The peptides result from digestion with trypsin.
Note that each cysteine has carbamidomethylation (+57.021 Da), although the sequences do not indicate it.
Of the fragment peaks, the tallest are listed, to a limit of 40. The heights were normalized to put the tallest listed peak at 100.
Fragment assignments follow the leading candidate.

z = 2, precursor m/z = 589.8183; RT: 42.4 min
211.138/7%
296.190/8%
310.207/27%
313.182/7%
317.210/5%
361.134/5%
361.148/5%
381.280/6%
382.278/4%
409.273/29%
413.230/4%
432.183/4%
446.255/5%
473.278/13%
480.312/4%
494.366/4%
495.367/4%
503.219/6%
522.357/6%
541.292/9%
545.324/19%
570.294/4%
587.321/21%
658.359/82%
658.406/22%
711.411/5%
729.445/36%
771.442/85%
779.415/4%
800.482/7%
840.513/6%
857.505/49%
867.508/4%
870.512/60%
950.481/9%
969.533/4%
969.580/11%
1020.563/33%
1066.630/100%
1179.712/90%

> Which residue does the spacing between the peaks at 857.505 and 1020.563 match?
Gap 163.058: tyrosine (Y), residue mass 163.063.

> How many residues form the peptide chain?
Peptide length = 12 residues.

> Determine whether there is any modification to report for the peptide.
No reportable modification.

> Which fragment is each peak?
446.255: y4 | 545.324: y5 +V | 658.406: y6 +L | 729.445: y7 +A | 800.482: y8 +A | 857.505: y9 +G | 1020.563: y10 +Y | 361.148: b4-H2O | 432.183: b5-H2O | 503.219: b6-H2O | 313.182: int. GAAL

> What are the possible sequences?
ASYGAALVELGK
Conf.: 99%
Further peaks fit a co-eluting peptide: LPVVLANGQIR (2+, m/z 590.36): 310.207: b3 | 473.278: y4 | 522.357: b5 | 587.321: y5 | 658.359: y6 | 771.442: y7 | 870.512: y8 | 969.580: y9 | 1066.630: y10